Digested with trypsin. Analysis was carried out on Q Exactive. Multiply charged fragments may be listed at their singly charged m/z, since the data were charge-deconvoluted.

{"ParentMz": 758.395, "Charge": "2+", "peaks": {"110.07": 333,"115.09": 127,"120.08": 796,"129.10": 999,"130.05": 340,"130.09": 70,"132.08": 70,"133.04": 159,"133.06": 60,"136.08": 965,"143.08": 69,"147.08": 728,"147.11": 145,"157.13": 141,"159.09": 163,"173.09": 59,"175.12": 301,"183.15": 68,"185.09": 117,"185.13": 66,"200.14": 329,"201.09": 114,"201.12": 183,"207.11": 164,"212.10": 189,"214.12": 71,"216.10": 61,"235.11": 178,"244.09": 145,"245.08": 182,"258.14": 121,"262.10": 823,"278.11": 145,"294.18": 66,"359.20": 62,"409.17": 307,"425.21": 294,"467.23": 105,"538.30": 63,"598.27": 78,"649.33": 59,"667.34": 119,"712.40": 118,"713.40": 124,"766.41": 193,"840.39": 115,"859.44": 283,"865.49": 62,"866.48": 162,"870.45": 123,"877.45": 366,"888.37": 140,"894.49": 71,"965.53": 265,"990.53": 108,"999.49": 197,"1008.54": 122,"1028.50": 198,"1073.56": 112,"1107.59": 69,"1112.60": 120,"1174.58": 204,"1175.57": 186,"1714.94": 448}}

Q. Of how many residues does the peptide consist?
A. The peptide has 15 residues.

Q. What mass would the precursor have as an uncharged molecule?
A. By the relation M = (m/z − 1.00728) × 2, M is 1514.775 Da.

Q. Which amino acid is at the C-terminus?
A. Glutamine (Q)

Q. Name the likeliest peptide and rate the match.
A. (carb)-VAKPPGGASSIVFDQ, 0.85

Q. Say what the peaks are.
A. {"147.08": "y1", "262.10": "y2", "409.17": "y3", "1174.58": "y12", "143.08": "b1", "214.12": "b2", "130.05": "y1-NH3", "244.09": "y2-H2O", "245.08": "y2-NH3", "877.45": "b10-H2O", "990.53": "b11-H2O", "115.09": "a1", "212.10": "internal PGG", "216.10": "internal GAS", "467.23": "internal PPGGAS", "120.08": "immonium F"}

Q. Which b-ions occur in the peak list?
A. b1 and b2.

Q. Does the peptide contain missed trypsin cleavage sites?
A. It has none.